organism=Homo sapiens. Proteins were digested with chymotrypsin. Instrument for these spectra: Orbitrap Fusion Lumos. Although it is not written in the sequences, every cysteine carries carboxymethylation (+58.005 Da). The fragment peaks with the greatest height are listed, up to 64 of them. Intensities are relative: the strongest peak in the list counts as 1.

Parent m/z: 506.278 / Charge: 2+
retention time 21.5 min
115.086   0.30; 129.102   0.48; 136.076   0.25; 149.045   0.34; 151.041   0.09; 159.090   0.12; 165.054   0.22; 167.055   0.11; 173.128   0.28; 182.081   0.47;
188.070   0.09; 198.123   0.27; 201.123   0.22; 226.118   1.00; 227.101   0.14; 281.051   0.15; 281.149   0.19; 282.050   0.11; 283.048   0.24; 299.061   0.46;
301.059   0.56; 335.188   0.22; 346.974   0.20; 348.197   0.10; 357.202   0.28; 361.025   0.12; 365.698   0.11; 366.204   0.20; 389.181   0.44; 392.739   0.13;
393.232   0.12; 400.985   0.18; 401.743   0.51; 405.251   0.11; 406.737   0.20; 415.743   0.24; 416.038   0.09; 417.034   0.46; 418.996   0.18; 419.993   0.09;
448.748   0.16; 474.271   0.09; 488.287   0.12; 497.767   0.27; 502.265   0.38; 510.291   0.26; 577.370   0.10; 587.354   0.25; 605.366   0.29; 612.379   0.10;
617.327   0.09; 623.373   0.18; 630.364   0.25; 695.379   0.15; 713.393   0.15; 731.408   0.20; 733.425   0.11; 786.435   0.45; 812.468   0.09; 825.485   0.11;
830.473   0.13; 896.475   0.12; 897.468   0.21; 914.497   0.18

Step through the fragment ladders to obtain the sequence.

At charge 2+, a precursor m/z of 506.278 gives a neutral mass of 1010.541 Da.

Reading from the C-terminal end, the y series starts at water plus a proton (19.018):
y1 182.081: +163.063 = Y
y2 281.149: +99.068 = V
y4 510.291: +229.142 = a gap that fits K + T (order open)
y5 623.373: +113.082 = L/I
y6 786.435: +163.062 = Y
y7 914.497: +128.062 = Q
Last y ion to whole peptide (MH+): 97.05 = P

b series, N-terminal end first, starting from the mass of a proton (1.007):
b2 226.118: +225.111 = a gap that fits P + Q (order open)
b3 389.181: +163.063 = Y
b4 502.265: +113.084 = L/I
b5 630.364: +128.099 = K
b6 731.408: +101.044 = T
b7 830.473: +99.065 = V
How far from the last b ion to MH+ minus water? 163.07 = Y

The match is the peptide PQYLKTVY. Its calculated mass is 1010.544 Da. Telling L from I takes more than these masses.

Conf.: confident
Interpreted peaks: {"y(1)": 182.081, "y(2)": 281.149, "y(4)": 510.291, "y(5)": 623.373, "y(6)": 786.435, "y(7)": 914.497, "b(2)": 226.118, "b(3)": 389.181, "b(4)": 502.265, "b(5)": 630.364, "b(6)": 731.408, "b(6)++": 366.204, "b(7)": 830.473, "b(7)++": 415.743, "y(5)-H2O": 605.366, "y(7)-NH3": 897.468, "y(7)-H2O++": 448.748, "b(6)-H2O": 713.393, "b(6)-H2O++": 357.202, "b(7)-H2O": 812.468, "b(7)-H2O++": 406.737, "a(2)": 198.123, "a(4)": 474.271, "prec-NH3++": 497.767, "TV-CO internal": 173.128, "TV internal": 201.123, "YLK internal": 405.251, "imm Y": 136.076}